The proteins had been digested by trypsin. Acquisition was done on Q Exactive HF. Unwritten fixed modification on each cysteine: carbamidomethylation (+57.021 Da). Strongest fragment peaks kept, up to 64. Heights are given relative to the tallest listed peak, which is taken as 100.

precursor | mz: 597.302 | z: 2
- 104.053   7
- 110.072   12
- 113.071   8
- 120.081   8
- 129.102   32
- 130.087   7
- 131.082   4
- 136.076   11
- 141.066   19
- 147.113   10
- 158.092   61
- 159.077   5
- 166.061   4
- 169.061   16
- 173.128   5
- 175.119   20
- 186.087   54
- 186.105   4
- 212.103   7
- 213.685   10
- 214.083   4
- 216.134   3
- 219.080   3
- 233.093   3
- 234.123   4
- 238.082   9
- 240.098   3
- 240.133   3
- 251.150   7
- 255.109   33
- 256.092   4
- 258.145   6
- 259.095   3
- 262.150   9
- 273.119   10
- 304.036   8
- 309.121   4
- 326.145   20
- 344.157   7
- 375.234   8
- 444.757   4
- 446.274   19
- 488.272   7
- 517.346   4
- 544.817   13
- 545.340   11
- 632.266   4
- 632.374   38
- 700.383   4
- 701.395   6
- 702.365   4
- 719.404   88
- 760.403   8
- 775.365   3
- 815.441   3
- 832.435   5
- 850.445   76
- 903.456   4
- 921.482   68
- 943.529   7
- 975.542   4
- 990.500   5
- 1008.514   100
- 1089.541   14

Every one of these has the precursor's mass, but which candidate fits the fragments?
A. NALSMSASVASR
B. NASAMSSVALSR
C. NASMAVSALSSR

Option B. Ion types: b and y; matched: 4 for A, 13 for B and 7 for C.

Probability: 0.99
Labelled peaks: immonium M at 104.053; int. AS-CO at 131.082; int. AS-H2O at 141.066; a2+ at 158.092; int. AS at 159.077; b2-NH3+ at 169.061; y1+ at 175.119; b2+ at 186.087; int. MS at 219.080; int. SVA-H2O at 240.133; b3-H2O+ at 255.109; b3-NH3+ at 256.092; int. SVA at 258.145; y2+ at 262.150; b3+ at 273.119; b4-H2O+ at 326.145; b4+ at 344.157; y3+ at 375.234; y4+ at 446.274; y5+ at 545.340; y6+ at 632.374; y7-H2O+ at 701.395; y7+ at 719.404; y8-H2O+ at 832.435; y8+ at 850.445; y9+ at 921.482; y10-H2O+ at 990.500; y10+ at 1008.514